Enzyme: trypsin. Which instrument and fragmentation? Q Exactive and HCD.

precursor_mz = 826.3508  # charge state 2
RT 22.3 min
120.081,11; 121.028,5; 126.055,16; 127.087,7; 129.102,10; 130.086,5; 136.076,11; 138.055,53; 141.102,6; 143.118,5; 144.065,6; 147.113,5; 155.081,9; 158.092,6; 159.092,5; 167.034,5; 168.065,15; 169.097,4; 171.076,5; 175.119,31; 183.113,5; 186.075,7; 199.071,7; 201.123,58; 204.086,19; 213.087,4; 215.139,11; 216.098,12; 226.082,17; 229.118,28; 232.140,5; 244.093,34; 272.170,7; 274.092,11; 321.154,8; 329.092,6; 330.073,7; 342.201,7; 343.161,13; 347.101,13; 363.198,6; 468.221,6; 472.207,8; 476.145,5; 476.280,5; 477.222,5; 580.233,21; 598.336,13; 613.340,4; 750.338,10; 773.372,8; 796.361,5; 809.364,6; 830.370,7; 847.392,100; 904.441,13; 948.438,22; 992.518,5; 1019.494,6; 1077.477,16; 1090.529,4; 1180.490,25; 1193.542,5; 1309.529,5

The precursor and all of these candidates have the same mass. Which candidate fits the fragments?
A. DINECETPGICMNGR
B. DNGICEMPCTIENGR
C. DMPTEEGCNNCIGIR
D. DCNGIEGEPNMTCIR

The answer is A.

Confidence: very strong
Interpreted peaks:
* 127.087 = PG-CO internal
* 155.081 = PG internal
* 158.092 = y1-NH3
* 175.119 = y1
* 201.123 = a2
* 216.098 = NE-CO internal
* 226.082 = NE-H2O internal
* 229.118 = b2
* 232.140 = y2
* 244.093 = NE internal
* 329.092 = NEC-H2O internal
* 343.161 = b3
* 347.101 = NEC internal
* 472.207 = b4
* 476.145 = NECE internal
* 477.222 = y4
* 580.233 = y5
* 750.338 = y7
* 830.370 = y8-NH3
* 847.392 = y8
* 948.438 = y9
* 1077.477 = y10
* 1180.490 = y11
* 1309.529 = y12